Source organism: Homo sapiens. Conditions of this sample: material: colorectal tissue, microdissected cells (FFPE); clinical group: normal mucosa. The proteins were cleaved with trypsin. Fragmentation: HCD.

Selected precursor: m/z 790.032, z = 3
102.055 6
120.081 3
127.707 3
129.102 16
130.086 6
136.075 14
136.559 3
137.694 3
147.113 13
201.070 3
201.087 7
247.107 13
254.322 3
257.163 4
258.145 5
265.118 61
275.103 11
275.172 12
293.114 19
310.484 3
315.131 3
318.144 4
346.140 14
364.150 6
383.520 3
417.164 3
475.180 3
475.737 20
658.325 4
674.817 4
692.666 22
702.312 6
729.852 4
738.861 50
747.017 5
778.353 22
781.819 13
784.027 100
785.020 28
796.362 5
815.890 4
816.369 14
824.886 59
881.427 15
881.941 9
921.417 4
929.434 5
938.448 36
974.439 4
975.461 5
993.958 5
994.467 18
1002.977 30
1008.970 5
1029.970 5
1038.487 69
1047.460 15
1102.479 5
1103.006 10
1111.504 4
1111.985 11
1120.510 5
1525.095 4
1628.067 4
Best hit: EYAENIGDGRSPEFRENEQK, 99%
Modified residues: none
Bond coverage: 10 of 19
Source protein: Beta-catenin-like protein 1 (CTNNBL1, Q8WYA6)
Position in protein: 535-554
Taxon: Homo sapiens
Neutral mass: 2367.074 Da
Matched peaks:
102.055 6 a1
120.081 3 imm(F)
127.707 3 unassigned
129.102 16 y1-H2O
130.086 6 y1-NH3
136.075 14 imm(Y)
136.559 3 unassigned
137.694 3 unassigned
147.113 13 y1
201.070 3 unassigned
201.087 7 int(AE)
247.107 13 unassigned
254.322 3 unassigned
257.163 4 y2-H2O
258.145 5 y2-NH3
265.118 61 a2
275.103 11 b2-H2O
275.172 12 y2
293.114 19 b2
310.484 3 unassigned
315.131 3 int(AEN)
318.144 4 unassigned
346.140 14 b3-H2O
364.150 6 b3
383.520 3 unassigned
417.164 3 unassigned
475.180 3 b4-H2O
475.737 20 y7²⁺
658.325 4 unassigned
674.817 4 unassigned
692.666 22 y18³⁺
702.312 6 b6-H2O
729.852 4 y12-H2O²⁺
738.861 50 y12²⁺
747.017 5 y19³⁺
778.353 22 unassigned
781.819 13 unassigned
784.027 100 precursor-H2O³⁺
785.020 28 unassigned
796.362 5 unassigned
815.890 4 y14-H2O²⁺
816.369 14 y14-NH3²⁺
824.886 59 y14²⁺
881.427 15 y15²⁺
881.941 9 unassigned
921.417 4 unassigned
929.434 5 y16-H2O²⁺
938.448 36 y16²⁺
974.439 4 unassigned
975.461 5 unassigned
993.958 5 y17-H2O²⁺
994.467 18 y17-NH3²⁺
1002.977 30 y17²⁺
1008.970 5 unassigned
1029.970 5 y18-NH3²⁺
1038.487 69 y18²⁺
1047.460 15 b18²⁺
1102.479 5 b19-H2O²⁺
1103.006 10 unassigned
1111.504 4 b19²⁺
1111.985 11 unassigned
1120.510 5 unassigned
1525.095 4 unassigned
1628.067 4 unassigned